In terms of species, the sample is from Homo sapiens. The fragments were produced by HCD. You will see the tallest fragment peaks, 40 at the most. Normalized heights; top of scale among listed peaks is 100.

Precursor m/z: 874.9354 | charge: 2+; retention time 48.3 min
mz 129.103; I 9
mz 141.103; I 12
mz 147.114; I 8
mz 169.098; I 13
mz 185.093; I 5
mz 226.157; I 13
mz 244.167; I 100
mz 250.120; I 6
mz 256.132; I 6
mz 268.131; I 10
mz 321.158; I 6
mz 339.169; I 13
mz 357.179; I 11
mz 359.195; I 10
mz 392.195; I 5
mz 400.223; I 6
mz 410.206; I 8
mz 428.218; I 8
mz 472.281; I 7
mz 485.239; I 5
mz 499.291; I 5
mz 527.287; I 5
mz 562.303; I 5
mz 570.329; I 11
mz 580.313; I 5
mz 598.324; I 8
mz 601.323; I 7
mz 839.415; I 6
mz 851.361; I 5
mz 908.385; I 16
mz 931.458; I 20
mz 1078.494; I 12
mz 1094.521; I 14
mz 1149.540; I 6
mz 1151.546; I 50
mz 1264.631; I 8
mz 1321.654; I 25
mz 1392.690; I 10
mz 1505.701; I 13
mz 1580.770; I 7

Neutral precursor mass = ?
M = (m/z − 1.00728) × 2 = 1747.856 Da.

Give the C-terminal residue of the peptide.
K = lysine.

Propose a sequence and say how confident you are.
APSTAGLGYGSWEIDPK
Certainty: 0.99
Alternatives: none found

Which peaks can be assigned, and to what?
147.114 is y1, 244.167 is y2, 359.195 is y3, 472.281 is y4, 601.323 is y5, 931.458 is y8, 1094.521 is y9, 1151.546 is y10, 1264.631 is y11, 1321.654 is y12, 1392.690 is y13, 1580.770 is y15, 839.415 is y16^2+, 169.098 is b2, 256.132 is b3, 357.179 is b4, 428.218 is b5, 485.239 is b6, 598.324 is b7, 1505.701 is b15, 129.103 is y1-H2O, 226.157 is y2-H2O, 339.169 is b4-H2O, 410.206 is b5-H2O, 580.313 is b7-H2O, 141.103 is a2, 400.223 is a5, 570.329 is a7, 185.093 is internal PS, 527.287 is internal PSTAGL

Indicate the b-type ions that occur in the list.
b2, b3, b4, b5, b6, b7 and b15.

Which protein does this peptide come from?
Tyrosine-protein kinase BTK (BTK, Q06187), residues 384 to 400.

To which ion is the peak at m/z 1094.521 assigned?
The peak at m/z 1094.521 is assigned to y9, which represents the last 9 residues (YGSWEIDPK), charge 1+.

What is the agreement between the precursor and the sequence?
The expected m/z is 874.9281, making the error +8.3 ppm.